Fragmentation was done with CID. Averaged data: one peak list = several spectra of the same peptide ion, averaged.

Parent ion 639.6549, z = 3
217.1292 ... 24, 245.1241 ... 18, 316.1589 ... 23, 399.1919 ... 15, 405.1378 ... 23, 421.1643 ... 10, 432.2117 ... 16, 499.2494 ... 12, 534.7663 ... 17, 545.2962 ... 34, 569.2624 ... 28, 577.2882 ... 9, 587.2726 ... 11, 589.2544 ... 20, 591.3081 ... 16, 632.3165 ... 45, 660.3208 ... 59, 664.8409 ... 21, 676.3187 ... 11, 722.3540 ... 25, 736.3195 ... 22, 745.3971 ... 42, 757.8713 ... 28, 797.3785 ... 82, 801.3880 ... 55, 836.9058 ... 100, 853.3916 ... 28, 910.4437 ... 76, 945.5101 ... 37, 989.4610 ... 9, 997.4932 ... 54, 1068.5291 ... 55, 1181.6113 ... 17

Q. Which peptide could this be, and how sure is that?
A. PFASADFLASLHDLAADR 0.99

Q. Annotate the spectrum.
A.
836.91	y16 2+
797.38	y7
660.32	y6
801.39	y15 2+
1068.53	y10
997.49	y9
545.30	y5
757.87	y14 2+
722.35	y13 2+
217.13	a2
316.16	b3
736.32	b7
664.84	y12 2+
589.25	b6
245.12	b2
1181.61	y11
534.77	y10 2+
591.31	y11 2+
432.21	y4
399.19	y7 2+
499.25	y9 2+
421.16	int SADF
989.46	b10-H2O

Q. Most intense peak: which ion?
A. At m/z 836.9058: y16 2+, corresponding to the last 16 residues (ASADFLASLHDLAADR), charge 2+.

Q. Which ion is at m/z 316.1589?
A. m/z 316.1589 is due to b3, that is, the first 3 residues (PFA), charge 1+.